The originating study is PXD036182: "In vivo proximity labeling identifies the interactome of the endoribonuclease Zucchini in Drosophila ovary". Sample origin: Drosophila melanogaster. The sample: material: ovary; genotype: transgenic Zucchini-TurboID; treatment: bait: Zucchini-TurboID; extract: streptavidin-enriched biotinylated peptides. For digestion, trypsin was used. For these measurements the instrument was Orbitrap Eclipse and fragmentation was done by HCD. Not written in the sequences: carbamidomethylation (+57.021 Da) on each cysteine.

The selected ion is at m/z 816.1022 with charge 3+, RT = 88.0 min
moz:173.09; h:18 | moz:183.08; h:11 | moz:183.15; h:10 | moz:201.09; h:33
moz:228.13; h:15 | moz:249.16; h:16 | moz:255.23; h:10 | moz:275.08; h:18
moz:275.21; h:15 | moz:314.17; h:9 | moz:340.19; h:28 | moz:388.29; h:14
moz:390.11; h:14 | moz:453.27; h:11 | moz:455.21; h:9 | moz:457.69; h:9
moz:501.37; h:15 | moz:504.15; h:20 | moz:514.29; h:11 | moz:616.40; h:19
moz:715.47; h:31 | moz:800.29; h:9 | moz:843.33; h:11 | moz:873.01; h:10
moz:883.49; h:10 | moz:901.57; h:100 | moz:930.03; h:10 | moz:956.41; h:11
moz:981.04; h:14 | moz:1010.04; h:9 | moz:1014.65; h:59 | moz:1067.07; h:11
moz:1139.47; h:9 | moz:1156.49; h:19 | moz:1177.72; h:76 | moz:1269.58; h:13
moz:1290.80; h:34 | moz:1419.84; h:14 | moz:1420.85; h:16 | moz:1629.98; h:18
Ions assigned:
901.57: y8+
1177.72: y10+
1014.65: y9+
1290.80: y11+
201.09: b2+
715.47: y6+
340.19: internal PLE
504.15: internal NCND
616.40: y5+
1156.49: b10+
1629.98: y14+
275.08: internal NC
173.09: a2+
1420.85: y12+ iso1
275.21: y2+
501.37: y4+
228.13: internal LN
388.29: y3+
1419.84: y12+
390.11: internal CND
1269.58: b11+
1067.07: y18++
183.08: b2-H2O+
453.27: internal PLEI
873.01: y15++
930.03: y16++
455.21: internal DPLE
1010.04: y17++
314.17: b3+
800.29: b7-NH3+
1139.47: b10-NH3+
Match: EALNCNDPLEIYISVVDILKK, very high
Molecular formula: C109H180N26O35S; Calculated monoisotopic mass: 2445.2825 Da; Matched intensity: 87%; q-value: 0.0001